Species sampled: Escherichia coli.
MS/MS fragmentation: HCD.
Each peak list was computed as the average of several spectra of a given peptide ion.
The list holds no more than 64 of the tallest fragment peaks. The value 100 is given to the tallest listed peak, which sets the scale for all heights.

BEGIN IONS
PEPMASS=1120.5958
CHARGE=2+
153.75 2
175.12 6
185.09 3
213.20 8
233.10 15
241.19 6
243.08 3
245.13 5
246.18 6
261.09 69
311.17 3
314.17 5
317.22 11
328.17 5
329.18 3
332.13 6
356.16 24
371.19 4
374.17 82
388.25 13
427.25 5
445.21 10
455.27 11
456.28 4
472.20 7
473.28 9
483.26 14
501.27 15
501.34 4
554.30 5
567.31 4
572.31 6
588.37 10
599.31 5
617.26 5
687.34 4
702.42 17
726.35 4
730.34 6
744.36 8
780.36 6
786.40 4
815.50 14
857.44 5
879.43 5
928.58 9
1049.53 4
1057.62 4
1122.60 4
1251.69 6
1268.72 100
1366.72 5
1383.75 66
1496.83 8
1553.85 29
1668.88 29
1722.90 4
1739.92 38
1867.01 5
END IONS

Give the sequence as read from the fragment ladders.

Precursor at m/z 1120.5958 and 2+, hence neutral mass 2239.177 Da.

In the y series, reading runs from the C-terminus and begins at water plus a proton (19.018):
y2 246.18: +227.16 = a gap, perhaps K + V
y3 317.22: +71.04 = A
y4 388.25: +71.03 = A
y5 501.34: +113.09 = L/I
y6 588.37: +87.03 = S
y7 702.42: +114.05 = N
y8 815.50: +113.08 = L/I
y9 928.58: +113.08 = L/I
y10 1057.62: +129.04 = E
y12 1268.72: +211.10 = a gap, perhaps N + P
y13 1383.75: +115.03 = D
y14 1496.83: +113.08 = L/I
y15 1553.85: +57.02 = G
y16 1668.88: +115.03 = D
y18 1867.01: +198.13 = tentatively V + V
What is left from the last y ion to MH+: 373.17 = an open gap

b-ion ladder, read starting at the N-terminus, from a single proton (1.007):
b2 261.09: +260.08 = a gap, perhaps E + M
b3 374.17: +113.08 = L/I
b4 501.27: +127.10 = L/I(+14.02)
b5 572.31: +71.04 = A
b6 687.34: +115.03 = D
b7 744.36: +57.02 = G
b8 857.44: +113.08 = L/I

Partial sequence: [260.08 Da]LL(me)ADGLD[211.10 Da]ELLNSLAA[227.16 Da]. Read L as L or I.

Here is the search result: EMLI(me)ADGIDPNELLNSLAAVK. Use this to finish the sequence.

260.08 Da is EM, whose residues add up to 260.083.
211.10 Da is PN, whose residues add up to 211.096.
227.16 Da is VK, whose residues add up to 227.163.
The whole peptide comes to 2239.177 Da, against 2239.177 measured.

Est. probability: 0.99
Labelled peaks:
246.18,y2
317.22,y3
388.25,y4
501.34,y5
588.37,y6
702.42,y7
815.50,y8
928.58,y9
1057.62,y10
1268.72,y12
1383.75,y13
1496.83,y14
1553.85,y15
1668.88,y16
1867.01,y18
261.09,b2
374.17,b3
501.27,b4
572.31,b5
687.34,b6
744.36,b7
857.44,b8
1251.69,y12-NH3
1366.72,y13-NH3
1722.90,y17-NH3
243.08,b2-H2O
356.16,b3-H2O
483.26,b4-H2O
554.30,b5-H2O
726.35,b7-H2O
233.10,a2
473.28,a4
213.20,int(LI(me)-CO)
241.19,int(LI(me))
245.13,int(ML)
314.17,int(I(me)AD)
371.19,int(I(me)ADG)
427.25,int(LI(me)AD)
567.31,int(PNELL)